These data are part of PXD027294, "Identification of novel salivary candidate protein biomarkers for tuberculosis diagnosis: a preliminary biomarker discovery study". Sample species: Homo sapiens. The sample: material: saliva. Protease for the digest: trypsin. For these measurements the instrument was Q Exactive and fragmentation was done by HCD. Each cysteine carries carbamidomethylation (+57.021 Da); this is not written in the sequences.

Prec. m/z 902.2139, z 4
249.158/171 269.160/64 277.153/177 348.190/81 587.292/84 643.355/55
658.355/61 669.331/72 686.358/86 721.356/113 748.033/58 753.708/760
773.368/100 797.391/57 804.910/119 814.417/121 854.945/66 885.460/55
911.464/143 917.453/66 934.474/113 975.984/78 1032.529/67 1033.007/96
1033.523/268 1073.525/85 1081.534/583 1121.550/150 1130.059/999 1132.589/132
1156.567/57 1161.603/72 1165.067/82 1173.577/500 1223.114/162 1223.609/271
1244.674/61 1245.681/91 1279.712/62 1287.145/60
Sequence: YLAPK(+43.01)GFGGVQVSPPNENVAIHNPFRPWWER [0.35]; else other [0.65]
Annotation: 249.158: a2, 269.160: internal PK(+43.01), 277.153: b2, 348.190: b3, 587.292: y8²⁺, 721.356: y17³⁺, 753.708: y18³⁺, 773.368: y5, 804.910: y12²⁺, 911.464: y14²⁺, 917.453: b9-NH3, 934.474: b9, 975.984: y15²⁺, 1033.007: y16²⁺, 1081.534: y17²⁺, 1121.550: y18-NH3²⁺, 1130.059: y18²⁺, 1156.567: y8-NH3, 1161.603: b11, 1165.067: y19-NH3²⁺, 1223.114: y20²⁺, 1223.609: y20²⁺ iso1, 1287.145: y21²⁺